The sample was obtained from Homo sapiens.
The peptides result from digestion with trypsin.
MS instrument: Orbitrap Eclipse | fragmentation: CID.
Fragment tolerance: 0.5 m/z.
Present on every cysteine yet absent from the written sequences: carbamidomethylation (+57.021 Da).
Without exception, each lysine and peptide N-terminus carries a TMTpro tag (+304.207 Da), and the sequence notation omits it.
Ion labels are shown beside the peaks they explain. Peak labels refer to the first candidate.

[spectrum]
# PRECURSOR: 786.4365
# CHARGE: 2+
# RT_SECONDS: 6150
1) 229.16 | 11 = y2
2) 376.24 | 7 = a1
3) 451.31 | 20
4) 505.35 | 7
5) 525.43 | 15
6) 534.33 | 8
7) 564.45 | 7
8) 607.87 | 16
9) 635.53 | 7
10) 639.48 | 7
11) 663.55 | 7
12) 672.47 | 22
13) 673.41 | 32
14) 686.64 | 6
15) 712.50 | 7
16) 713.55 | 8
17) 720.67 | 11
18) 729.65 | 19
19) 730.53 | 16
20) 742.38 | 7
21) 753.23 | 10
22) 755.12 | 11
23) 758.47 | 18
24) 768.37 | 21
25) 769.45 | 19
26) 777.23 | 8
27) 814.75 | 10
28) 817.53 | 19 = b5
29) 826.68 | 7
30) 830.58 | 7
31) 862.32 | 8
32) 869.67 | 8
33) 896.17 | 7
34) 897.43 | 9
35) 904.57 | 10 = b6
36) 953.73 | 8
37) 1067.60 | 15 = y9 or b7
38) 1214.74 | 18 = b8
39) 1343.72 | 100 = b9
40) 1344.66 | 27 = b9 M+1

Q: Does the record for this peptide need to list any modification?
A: No modification to report.

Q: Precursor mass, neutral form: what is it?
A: With 1.00728 as the proton mass, (m/z − 1.00728) × 2 = 1570.858 Da.

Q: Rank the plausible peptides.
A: VTQLASYFEPL
Confidence in the match: confident, 98%

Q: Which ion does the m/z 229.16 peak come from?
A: m/z 229.16 = y2; the last 2 residues (PL), charge 1+.

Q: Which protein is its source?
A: Talin-2 (TLN2, Q9Y4G6), residues 1733 to 1743.